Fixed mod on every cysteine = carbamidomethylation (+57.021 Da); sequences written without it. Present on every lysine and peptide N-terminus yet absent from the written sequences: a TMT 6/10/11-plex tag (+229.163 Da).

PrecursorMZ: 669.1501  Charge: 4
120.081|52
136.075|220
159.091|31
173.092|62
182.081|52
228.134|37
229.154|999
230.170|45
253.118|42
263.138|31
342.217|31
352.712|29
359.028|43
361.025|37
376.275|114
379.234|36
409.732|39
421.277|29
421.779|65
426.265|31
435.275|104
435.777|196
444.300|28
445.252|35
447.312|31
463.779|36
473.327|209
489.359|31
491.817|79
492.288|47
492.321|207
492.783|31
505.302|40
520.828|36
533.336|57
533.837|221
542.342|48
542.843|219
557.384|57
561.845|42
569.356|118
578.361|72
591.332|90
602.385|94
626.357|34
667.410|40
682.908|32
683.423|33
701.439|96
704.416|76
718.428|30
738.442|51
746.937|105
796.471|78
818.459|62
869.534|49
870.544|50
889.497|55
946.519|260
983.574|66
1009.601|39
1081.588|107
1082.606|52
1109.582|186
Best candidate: TILSGPAGGVVGALEIGTLAGHPK (prob. 99%)
PTMs: only the fixed ones
Precursor mass error: +3.1 ppm
Neutral mass: 2672.571 Da
Fragment annotation:
- y1, 376.28
- y2, 473.33
- y4, 667.41
- y5, 738.44
- y6^2, 426.27
- y8, 1009.60
- y8^2, 505.30
- y9^2, 561.85
- y10^2, 626.36
- y11^2, 682.91
- y12^2, 718.43
- y13^2, 746.94
- y14^2, 796.47
- b2, 444.30
- b3, 557.38
- b5, 701.44
- b7, 869.53
- b9, 983.57
- b5-H2O, 683.42
- internal VGA, 228.13
- intact tag, 230.17
- b7 M+1, 870.54

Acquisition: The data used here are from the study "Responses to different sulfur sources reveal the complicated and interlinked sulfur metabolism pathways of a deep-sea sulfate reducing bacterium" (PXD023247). The sample was prepared from Oceanidesulfovibrio marinus. Sample conditions: run type: fraction series; strain: CS1; material: cells. Proteins were subjected to digestion with trypsin. The mass spectrometer used was Q Exactive Plus, with HCD as the fragmentation method.